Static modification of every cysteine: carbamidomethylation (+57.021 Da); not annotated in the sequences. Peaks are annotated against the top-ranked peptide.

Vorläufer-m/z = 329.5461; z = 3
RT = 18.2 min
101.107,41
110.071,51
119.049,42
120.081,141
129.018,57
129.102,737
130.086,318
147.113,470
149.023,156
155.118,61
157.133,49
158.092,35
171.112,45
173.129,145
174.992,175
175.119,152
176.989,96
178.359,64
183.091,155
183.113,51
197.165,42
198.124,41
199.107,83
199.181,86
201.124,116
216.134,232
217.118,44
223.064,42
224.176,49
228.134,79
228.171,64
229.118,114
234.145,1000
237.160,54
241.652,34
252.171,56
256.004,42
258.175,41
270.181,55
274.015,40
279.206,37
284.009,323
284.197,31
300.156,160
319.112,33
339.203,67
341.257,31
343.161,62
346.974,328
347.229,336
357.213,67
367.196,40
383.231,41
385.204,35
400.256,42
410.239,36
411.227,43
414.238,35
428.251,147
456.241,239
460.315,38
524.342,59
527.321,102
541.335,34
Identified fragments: 147.113 [y1], 234.145 [y2], 347.229 [y3], 460.315 [y4], 228.171 [b2], 341.257 [b3], 527.321 [b5], 129.102 [y1-H2O], 130.086 [y1-NH3], 216.134 [y2-H2O], 217.118 [y2-NH3], 300.156 [internal-LDA], 357.213 [internal-KLD], 428.251 [internal-KLDA], 101.107 [imm K]
Matches:
#1 VKLDALISK (strong)
#2 IKVADLLSK (very weak)
Mods: none | Theoretical neutral mass: 985.6172 Da | Precursor mass error: -0.7 ppm | Cleavages seen: 6 of 8 | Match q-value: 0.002 | Protein: Ribosomal RNA small subunit methyltransferase G (rsmG, Q9KNG5) | Taxon: Vibrio cholerae | Order not fixed by the main ion series: V1-K2, D4-A5

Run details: Sample species: Vibrio cholerae O1 biovar El Tor str. N16961. The peptides come from proteins digested with trypsin. The instrument in this experiment was Orbitrap Fusion Lumos.